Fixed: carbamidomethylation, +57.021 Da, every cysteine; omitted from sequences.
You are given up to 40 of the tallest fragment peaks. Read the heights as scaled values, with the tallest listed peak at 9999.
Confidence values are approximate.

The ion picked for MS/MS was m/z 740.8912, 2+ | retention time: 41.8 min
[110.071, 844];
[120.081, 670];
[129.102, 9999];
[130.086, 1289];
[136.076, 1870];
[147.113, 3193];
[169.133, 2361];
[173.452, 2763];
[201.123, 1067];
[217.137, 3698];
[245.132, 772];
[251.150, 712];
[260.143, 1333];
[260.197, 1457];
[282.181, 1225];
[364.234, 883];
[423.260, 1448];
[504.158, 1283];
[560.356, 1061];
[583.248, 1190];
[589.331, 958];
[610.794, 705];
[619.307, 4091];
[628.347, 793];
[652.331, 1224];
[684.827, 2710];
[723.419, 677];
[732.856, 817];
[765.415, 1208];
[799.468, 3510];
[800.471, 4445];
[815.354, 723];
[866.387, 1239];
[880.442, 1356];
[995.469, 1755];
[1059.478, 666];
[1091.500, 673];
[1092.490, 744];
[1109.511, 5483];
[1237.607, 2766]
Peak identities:
129.102	y1-18
799.468	y7
147.113	y1
130.086	y1-17
583.248	b5
201.123	b2
589.331	y5
110.071	Imm-H
First choice: ISH[+15.9949]NDVPLSLQNK 40%

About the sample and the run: Species in the dataset: Sulfurospirillum multivorans and Sulfurospirillum cavolei NBRC 109482. Experimental condition: material: cells; extract: crude extract, short SDS gel cleanup. Proteolysis: trypsin. The fragmentation method was HCD, and the measurements were made on Orbitrap Fusion.